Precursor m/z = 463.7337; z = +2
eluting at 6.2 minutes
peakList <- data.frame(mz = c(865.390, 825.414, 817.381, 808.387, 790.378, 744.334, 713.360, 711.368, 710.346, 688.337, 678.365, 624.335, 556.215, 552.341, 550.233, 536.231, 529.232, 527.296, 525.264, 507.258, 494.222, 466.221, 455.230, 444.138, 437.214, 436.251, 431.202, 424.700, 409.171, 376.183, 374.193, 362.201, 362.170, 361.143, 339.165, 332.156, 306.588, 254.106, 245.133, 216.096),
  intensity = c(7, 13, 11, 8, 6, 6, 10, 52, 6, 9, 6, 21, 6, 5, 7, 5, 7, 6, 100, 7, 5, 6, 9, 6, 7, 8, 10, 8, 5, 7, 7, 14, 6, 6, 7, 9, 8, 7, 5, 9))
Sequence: TNSVYGSAK [99%]
Modified residues: none | Elemental formula: C39H63N11O15 | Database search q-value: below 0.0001 | Order taken from the database: G6-K9
Peak annotations: y4+ at 362.201; y5+ at 525.264; y6+ at 624.335; y7+ at 711.368; y8+ at 825.414; b2+ at 216.096; y5-H2O+ at 507.258; y8-NH3+ at 808.387

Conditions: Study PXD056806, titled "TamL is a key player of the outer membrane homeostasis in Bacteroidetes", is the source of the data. Taxon: Flavobacterium johnsoniae. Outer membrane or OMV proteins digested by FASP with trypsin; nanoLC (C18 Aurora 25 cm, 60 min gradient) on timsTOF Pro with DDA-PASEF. Cleavage enzyme: trypsin. The data come from timsTOF Pro.